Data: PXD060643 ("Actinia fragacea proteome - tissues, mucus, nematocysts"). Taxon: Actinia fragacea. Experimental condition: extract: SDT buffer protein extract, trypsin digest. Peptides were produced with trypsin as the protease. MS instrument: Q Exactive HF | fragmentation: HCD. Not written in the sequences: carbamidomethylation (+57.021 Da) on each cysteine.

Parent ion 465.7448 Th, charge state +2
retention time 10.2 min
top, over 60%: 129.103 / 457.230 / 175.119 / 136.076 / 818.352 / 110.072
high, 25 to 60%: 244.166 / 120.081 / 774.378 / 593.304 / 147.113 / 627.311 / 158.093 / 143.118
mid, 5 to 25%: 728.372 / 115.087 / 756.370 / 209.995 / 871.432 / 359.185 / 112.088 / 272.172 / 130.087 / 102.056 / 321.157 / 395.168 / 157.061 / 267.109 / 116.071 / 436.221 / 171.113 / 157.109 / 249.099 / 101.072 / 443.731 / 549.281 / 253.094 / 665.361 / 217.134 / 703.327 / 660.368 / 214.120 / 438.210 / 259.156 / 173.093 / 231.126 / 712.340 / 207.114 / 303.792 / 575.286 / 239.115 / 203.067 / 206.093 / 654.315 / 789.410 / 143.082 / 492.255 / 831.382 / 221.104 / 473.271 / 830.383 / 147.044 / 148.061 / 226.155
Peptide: RFSTTYR - 0.98
PTMs: none
Chemical formula: C41H63N13O12
Calculated mass: 929.4719 Da
Precursor error: +3.4 ppm
Intensity explained: 40%
Bonds covered: 5 of 6
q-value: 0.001
From protein: Aminopeptidase N-like (LOC116293747, A0A6P8HWU7)
Location: 118-124
Stretches of unproven order: S3-T4
Fragment ions: {"y1": 175.119, "y5": 627.311, "y6": 774.378, "b4": 492.255, "b5": 593.304, "b6": 756.370, "y1-H2O": 157.109, "y1-NH3": 158.093, "y2-NH3": 321.157, "b5-H2O": 575.286, "a6": 728.372, "prec-NH3++": 457.230, "R-NH3 immonium": 112.088, "F immonium": 120.081, "Y immonium": 136.076}